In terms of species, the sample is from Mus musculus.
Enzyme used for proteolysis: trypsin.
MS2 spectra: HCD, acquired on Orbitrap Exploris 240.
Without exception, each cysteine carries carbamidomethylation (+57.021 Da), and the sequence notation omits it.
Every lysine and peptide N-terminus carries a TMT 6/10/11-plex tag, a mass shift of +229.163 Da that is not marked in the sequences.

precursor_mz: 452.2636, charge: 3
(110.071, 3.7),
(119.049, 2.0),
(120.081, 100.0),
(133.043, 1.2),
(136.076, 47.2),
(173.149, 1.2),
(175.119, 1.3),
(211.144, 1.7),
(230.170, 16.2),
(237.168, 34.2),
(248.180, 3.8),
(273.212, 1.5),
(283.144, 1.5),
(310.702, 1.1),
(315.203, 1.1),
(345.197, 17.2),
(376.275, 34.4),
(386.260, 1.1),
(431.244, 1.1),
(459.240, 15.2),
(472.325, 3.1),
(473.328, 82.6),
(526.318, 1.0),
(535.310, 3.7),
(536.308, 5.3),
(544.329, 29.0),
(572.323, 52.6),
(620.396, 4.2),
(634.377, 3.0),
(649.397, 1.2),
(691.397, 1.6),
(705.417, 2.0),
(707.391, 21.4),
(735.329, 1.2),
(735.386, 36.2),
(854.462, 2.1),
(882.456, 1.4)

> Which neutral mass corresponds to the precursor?
In daltons, 1353.769, from (m/z − 1.00728) × 3.

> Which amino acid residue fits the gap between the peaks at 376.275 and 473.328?
For a gap of 97.053, the match is proline (P), with residue mass 97.053.

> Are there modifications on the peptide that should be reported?
Yes. To report: deamidation on N1.

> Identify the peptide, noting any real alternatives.
N(+0.98)GGLYFPK (confident)

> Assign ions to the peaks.
Imm-F 120.081
Imm-Y 136.076
intact tag 230.170
y2^2 237.168
y3^2 310.702
b1 345.197
y1 376.275
a3 431.244
b3 459.240
y2 473.328
a4 544.329
b4 572.323
y3 620.396
a5 707.391
b5 735.386
a6 854.462
b6 882.456

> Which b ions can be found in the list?
b1, b3, b4, b5 and b6.